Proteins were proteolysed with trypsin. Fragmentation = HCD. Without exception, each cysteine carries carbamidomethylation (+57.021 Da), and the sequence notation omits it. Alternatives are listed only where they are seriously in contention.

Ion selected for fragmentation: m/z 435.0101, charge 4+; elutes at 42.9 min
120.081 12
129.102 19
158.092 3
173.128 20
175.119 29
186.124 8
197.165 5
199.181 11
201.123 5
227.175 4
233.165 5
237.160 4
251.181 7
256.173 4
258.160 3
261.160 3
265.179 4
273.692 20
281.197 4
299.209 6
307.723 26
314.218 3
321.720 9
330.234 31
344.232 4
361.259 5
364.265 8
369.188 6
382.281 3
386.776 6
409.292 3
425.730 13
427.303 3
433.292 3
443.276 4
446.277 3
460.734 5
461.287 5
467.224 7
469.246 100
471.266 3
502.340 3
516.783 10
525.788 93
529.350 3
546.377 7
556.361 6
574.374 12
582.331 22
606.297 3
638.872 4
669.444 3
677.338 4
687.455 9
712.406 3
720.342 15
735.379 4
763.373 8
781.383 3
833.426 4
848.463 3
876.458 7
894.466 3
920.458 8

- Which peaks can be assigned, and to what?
  * 175.12 = y1
* 467.22 = y3
* 369.19 = y5^2+
* 425.73 = y6^2+
* 469.25 = y7^2+
* 525.79 = y8^2+
* 582.33 = y9^2+
* 638.87 = y10^2+
* 712.41 = y11^2+
* 186.12 = b2
* 314.22 = b3
* 461.29 = b4
* 574.37 = b5
* 687.46 = b6
* 344.23 = b6^2+
* 158.09 = y1-NH3
* 606.30 = y4-NH3
* 720.34 = y5-NH3
* 833.43 = y6-NH3
* 920.46 = y7-NH3
* 460.73 = y7-NH3^2+
* 516.78 = y8-H2O^2+
* 443.28 = b4-H2O
* 556.36 = b5-H2O
* 669.44 = b6-H2O
* 433.29 = a4
* 546.38 = a5
* 173.13 = internal LS-CO
* 199.18 = internal LL-CO
* 201.12 = internal LS
* 227.18 = internal LL
* 233.17 = internal FL-CO
* 261.16 = internal FL
* 471.27 = internal SINR
* 502.34 = internal KFLL
* 120.08 = imm F

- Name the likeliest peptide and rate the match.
  GKKFLLLSINRYER
Assignment confidence: confident

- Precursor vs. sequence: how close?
  Taking 435.0097 as the calculated m/z, the error equals +0.9 ppm.

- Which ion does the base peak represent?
  The signal at m/z 469.246 is annotated y7^2+: the last 7 residues (SINRYER), charge 2+.

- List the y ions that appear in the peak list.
  y1, y3, y5, y6, y7, y8, y9, y10 and y11.

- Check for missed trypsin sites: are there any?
  3: after K2, K3 and R11.